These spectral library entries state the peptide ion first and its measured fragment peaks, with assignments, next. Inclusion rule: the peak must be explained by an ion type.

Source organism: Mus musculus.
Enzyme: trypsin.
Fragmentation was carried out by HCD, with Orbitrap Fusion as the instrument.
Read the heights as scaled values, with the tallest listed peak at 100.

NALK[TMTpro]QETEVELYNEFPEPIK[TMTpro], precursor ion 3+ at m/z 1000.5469
120.0814   9 F immonium / 299.1719   8 b3 /
305.2159   20 cleaved tag / 331.2342   19 y3^2+ /
451.3225   100 y1 / 661.4600   95 y3 /
714.8851   11 b10-H2O^2+ / 723.8943   12 b10^2+ /
731.4777   17 b4 / 780.4398   8 b11^2+ /
859.5400   10 b5 / 887.5539   73 y5 /
988.5818   19 b6 / 1034.6183   12 y6 /
1218.6699   12 b8
ID confidence: confident, 99%